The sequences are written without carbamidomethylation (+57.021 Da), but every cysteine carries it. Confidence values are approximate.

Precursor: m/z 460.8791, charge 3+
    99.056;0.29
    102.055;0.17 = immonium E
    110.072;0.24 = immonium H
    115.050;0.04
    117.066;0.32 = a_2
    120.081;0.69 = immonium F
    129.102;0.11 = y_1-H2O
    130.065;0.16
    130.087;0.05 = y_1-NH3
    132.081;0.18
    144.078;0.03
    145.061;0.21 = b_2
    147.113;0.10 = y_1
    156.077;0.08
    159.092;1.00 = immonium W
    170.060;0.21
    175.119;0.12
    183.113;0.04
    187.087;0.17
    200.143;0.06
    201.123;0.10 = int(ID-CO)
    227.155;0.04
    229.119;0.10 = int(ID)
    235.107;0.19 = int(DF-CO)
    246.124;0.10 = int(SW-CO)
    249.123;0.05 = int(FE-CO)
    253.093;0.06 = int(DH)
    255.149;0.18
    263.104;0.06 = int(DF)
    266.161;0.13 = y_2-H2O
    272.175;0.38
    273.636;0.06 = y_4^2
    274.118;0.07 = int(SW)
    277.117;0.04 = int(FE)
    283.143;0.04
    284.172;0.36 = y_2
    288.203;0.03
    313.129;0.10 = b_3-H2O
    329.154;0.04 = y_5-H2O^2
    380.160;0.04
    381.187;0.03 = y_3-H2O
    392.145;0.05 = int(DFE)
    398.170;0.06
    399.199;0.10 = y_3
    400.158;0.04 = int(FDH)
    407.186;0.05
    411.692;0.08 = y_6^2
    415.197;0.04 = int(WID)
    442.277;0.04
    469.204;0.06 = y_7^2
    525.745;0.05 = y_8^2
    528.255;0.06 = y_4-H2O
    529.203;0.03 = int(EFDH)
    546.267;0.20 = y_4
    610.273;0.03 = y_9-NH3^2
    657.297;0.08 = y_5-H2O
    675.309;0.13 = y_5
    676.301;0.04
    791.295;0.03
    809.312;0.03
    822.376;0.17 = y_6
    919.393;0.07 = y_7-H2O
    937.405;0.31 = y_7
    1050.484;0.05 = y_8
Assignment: GSWIDFEFDHK
P(correct): 0.99
Modifications: none
Elemental formula: C65H85N15O19
Cleavages seen: 9 of 10
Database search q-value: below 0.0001
Protein: DNA-directed RNA polymerase subunit beta (rpoB, Q1D7U3)
Order not fixed by the main ion series: G1-S2

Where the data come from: organism=Myxococcus xanthus DK 1622. The sample: strain: DK1622 derivative. Digestion enzyme: trypsin. Acquisition was done on Q Exactive.